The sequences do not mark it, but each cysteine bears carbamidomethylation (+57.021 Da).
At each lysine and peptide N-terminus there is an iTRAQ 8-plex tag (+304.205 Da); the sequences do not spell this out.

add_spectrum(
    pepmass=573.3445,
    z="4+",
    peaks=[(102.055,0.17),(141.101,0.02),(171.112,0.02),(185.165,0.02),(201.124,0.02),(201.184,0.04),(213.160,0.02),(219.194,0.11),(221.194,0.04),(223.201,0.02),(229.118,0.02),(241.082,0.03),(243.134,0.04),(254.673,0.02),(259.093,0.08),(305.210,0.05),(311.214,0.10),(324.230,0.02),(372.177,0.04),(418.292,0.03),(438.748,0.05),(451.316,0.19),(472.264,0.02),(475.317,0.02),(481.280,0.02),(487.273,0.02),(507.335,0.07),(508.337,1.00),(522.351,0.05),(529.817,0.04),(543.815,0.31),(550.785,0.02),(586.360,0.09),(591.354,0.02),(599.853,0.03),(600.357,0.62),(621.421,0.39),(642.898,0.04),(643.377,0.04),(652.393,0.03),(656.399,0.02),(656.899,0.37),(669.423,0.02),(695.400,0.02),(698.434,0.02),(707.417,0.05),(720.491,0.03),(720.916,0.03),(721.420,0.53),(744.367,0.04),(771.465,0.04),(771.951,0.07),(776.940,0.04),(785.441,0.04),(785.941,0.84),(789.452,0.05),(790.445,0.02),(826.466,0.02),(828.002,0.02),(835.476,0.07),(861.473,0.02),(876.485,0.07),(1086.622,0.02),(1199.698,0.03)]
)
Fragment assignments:
m/z 508.34: y2
m/z 785.94: b11²⁺
m/z 600.36: b8²⁺
m/z 721.42: b10²⁺
m/z 621.42: y3
m/z 656.90: b9²⁺
m/z 543.82: b7²⁺
m/z 451.32: y1
m/z 102.06: Imm-E
m/z 311.21: y3²⁺
m/z 259.09: internal EE
m/z 876.49: b5
m/z 835.48: b12²⁺
m/z 438.75: b5²⁺
m/z 305.21: intact tag
m/z 789.45: b4
m/z 372.18: internal LEE
m/z 243.13: internal LE
m/z 776.94: b11-H2O²⁺
m/z 720.49: y4
m/z 652.39: b3
m/z 241.08: internal EE-H2O
m/z 1199.70: b8
m/z 185.17: internal VL-CO
m/z 695.40: internal PLLLEE
m/z 324.23: internal PLL
m/z 1086.62: b7
m/z 487.27: b6²⁺
m/z 591.35: b8-H2O²⁺
m/z 229.12: internal EV
m/z 213.16: internal VL
m/z 254.67: y2²⁺
m/z 201.12: internal EV-CO
m/z 171.11: internal LG
m/z 826.47: b12-H2O²⁺
m/z 481.28: y6-NH3²⁺
Putative peptide: YALHSPLLLEEVLGK (0.99)
PTMs: only the fixed ones | Formula: C93[13C]14H176N24[15N]2O28 | Mass error: -3.0 ppm | Explained intensity: 83% | Bond coverage: 12 of 14 | From protein: Uncharacterized protein (PTTT1_LOCUS22019, A0A8J9T2V9) | Residues: 654-668 | Order not fixed by the main ion series: Y1-L3

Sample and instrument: The sample is from Phaeodactylum tricornutum. The sample: material: cells. The peptides result from digestion with trypsin. The spectra were recorded on LTQ Orbitrap Velos.